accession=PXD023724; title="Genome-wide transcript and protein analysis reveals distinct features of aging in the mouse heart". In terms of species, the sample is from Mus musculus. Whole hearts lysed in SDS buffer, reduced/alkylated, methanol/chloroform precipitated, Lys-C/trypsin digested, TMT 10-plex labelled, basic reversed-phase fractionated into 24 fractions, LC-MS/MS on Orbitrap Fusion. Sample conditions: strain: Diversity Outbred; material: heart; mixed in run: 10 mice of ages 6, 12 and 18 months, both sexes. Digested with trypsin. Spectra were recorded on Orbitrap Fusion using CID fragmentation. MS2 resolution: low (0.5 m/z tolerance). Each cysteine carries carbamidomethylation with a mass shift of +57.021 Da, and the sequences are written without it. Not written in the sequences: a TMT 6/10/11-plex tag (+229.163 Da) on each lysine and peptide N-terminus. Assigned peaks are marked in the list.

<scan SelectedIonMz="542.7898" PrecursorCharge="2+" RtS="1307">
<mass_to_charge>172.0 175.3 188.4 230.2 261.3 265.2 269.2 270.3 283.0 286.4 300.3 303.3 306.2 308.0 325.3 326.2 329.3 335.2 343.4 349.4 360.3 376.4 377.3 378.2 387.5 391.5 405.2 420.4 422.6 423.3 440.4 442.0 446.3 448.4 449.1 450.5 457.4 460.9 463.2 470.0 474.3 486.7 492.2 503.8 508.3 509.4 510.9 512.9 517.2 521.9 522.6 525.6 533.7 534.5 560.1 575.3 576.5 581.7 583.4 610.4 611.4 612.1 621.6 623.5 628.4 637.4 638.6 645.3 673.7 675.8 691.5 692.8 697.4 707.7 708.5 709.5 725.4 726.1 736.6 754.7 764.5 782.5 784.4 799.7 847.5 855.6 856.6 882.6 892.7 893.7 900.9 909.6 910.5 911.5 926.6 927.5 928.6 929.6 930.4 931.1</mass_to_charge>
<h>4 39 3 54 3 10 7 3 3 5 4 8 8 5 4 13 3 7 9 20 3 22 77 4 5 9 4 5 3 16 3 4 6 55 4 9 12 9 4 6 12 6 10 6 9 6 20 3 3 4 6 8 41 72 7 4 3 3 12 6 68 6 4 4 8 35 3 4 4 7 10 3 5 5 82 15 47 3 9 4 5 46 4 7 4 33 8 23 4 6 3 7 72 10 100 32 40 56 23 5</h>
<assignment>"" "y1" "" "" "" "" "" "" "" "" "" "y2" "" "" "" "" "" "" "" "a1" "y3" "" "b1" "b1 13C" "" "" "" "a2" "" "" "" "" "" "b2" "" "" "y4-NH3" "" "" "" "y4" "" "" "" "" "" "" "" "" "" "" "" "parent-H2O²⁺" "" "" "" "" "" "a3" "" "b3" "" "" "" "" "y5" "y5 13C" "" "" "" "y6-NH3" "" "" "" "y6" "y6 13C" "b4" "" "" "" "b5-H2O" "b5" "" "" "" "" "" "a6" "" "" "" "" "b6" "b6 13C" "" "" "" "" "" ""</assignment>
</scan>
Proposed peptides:
1. FAYNGQR (prob. 0.99)
Modifications: only the fixed ones
Elemental formula: C46[13C]4H74N13[15N]O13
Precursor error: -1.3 ppm
Bonds covered: 6 of 6
Protein: 7-methylguanosine phosphate-specific 5'-nucleotidase (Nt5c3b, Q3UFY7)
Order not fixed by the main ion series: none